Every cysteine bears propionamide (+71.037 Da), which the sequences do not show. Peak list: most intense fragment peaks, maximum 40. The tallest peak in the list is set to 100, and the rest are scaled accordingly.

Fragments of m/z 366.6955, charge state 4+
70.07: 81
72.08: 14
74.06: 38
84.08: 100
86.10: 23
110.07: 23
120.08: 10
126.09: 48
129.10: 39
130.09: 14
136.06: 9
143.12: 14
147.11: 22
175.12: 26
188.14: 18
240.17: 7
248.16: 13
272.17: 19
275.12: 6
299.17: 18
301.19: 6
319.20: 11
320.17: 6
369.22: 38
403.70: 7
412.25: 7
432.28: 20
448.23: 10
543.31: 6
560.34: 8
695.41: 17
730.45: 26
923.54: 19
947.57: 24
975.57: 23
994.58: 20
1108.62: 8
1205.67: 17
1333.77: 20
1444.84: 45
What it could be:
  RYAGPLHHQTQR | 90%
Modified residues: none
Formula: C63H98N24O17
Monoisotopic mass: 1462.7542 Da
Mass error: -0.9 ppm
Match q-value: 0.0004
Organism: Homo sapiens
Ions assigned:
70.07 immonium P
74.06 immonium T
86.10 immonium L/I
110.07 immonium H
175.12 y1
320.17 b2
403.70 y6 2+
448.23 b4
Probable co-eluting peptide: KKPNATRPVTPPR, charge 4, m/z 366.22; its peaks: y2 272.17, y3 369.22, y8 923.54, y9 994.58, y10 1108.62, y11 1205.67, y12 1333.77

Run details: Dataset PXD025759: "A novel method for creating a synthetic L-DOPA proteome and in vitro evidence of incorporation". Taxonomy: Homo sapiens. The proteins were cleaved with trypsin. Acquisition instrument: Q Exactive.